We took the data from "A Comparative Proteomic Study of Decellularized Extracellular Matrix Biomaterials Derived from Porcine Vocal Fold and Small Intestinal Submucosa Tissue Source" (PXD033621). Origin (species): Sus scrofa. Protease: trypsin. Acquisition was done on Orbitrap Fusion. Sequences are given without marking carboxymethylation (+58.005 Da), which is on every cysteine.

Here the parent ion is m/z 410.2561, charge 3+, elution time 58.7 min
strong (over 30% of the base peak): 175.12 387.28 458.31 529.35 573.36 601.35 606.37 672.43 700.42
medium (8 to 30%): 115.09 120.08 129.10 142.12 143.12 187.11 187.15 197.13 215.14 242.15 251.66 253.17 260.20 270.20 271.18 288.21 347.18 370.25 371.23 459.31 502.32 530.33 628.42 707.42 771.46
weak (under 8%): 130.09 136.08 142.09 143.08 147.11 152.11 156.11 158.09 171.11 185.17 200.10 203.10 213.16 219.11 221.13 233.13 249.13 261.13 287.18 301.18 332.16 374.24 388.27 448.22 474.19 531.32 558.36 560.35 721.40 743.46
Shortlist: {"IRPYAVAAVLR": 0.99}
Modified residues: none; Error: +1.1 ppm; Cleavages seen: 7 of 10; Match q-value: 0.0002; Residues the ladder does not order: I1-R2, P3-A5
Peak labels: int. AA-CO 115.09, Imm-Y 136.08, int. AA 143.08, int. AV-CO 143.12, y(1)-NH3 158.09, int. AV 171.11, y(1) 175.12, int. VL-CO 185.17, int. VL 213.16, int. PY-CO 233.13, int. AVA 242.15, b(2)-NH3 253.17, int. PY 261.13, b(2) 270.20, y(2)-NH3 271.18, y(2) 288.21, b(5)++ 301.18, int. PYA 332.16, y(3)-NH3 370.25, y(3) 387.28, y(4) 458.31, y(5) 529.35, a(5) 573.36, b(5) 601.35, y(6) 628.42, a(6) 672.43, b(6) 700.42, a(7) 743.46, b(7) 771.46